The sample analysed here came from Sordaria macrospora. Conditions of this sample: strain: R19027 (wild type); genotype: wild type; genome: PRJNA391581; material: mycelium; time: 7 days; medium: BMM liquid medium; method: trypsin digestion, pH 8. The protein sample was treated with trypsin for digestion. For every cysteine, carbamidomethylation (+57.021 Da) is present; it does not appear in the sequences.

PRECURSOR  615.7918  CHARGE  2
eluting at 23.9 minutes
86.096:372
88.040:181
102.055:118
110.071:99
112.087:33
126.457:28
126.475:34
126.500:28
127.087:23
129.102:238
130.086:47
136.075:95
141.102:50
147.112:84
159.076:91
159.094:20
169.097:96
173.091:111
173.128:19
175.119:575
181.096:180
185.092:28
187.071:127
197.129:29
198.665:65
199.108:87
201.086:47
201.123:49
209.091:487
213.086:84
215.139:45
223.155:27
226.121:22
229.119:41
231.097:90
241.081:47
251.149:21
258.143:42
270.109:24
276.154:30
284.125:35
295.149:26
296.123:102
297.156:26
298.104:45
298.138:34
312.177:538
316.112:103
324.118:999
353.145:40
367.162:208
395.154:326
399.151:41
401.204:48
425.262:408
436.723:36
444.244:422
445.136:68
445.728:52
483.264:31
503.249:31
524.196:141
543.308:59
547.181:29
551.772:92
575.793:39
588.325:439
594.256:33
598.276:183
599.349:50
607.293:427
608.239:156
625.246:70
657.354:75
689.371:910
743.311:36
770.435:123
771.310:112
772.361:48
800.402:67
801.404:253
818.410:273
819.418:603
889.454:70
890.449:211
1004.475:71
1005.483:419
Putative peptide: EPDAETYLHR
Confidence: 0.99
Modified residues: none; Molecular formula: C53H79N15O19; Explained intensity: 57%; Bond coverage: 8 of 9; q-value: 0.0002; From protein: RNA helicase (SMACR_03227, A0A8S8ZZ79); Residues: 400-409; Residues the ladder does not order: E1-P2
Identified fragments:
175.119	y1
312.177	y2
425.262	y3
588.325	y4
689.371	y5
818.410	y6
889.454	y7
1004.475	y8
295.149	y2-NH3
800.402	y6-H2O
209.091	b2-H2O
324.118	b3-H2O
395.154	b4-H2O
524.196	b5-H2O
625.246	b6-H2O
102.055	a1
199.108	a2
159.076	int(DA-CO)
173.091	int(AE-CO)
185.092	int(PD-CO)
187.071	int(DA)
201.086	int(AE)
213.086	int(PD)
223.155	int(LH-CO)
231.097	int(ET)
251.149	int(LH)
284.125	int(PDA)
298.104	int(DAE-H2O)
316.112	int(DAE)
86.096	Imm-L/I
88.040	Imm-D
110.071	Imm-H
112.087	Imm-R-NH3
136.075	Imm-Y